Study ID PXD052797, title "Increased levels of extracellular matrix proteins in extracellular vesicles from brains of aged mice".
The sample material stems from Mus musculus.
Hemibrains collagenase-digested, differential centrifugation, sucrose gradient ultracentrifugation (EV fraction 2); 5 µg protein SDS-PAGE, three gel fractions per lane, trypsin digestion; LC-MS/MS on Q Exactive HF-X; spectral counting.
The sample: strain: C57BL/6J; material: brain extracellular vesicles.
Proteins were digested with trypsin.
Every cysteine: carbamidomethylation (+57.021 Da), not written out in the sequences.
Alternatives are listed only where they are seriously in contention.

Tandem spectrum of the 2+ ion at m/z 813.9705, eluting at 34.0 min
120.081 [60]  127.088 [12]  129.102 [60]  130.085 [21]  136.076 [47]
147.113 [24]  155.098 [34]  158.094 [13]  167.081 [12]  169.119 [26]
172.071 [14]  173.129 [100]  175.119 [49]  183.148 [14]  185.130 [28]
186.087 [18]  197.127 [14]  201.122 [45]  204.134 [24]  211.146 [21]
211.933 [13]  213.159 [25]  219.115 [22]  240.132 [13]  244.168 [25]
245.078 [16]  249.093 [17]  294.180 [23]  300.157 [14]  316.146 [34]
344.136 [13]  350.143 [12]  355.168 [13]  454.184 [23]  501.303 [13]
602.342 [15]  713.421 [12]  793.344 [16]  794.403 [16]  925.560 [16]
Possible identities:
1. SIDSSIVLPLTLGSPK | 90%
Elemental formula: C73H127N17O24
Calculated mass: 1625.9240 Da
Mass error: +1.5 ppm
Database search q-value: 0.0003
Precursor neutral mass: 1625.926 Da
Order not shown by the fragments: S1-I2, S4-V7, L8-L10, L12-S14
Ion assignments: y1 = 147.113, y2 = 244.168, y5 = 501.303, y6 = 602.342, y9 = 925.560, b2 = 201.122, b3 = 316.146, y1-H2O = 129.102, y1-NH3 = 130.085, a2 = 173.129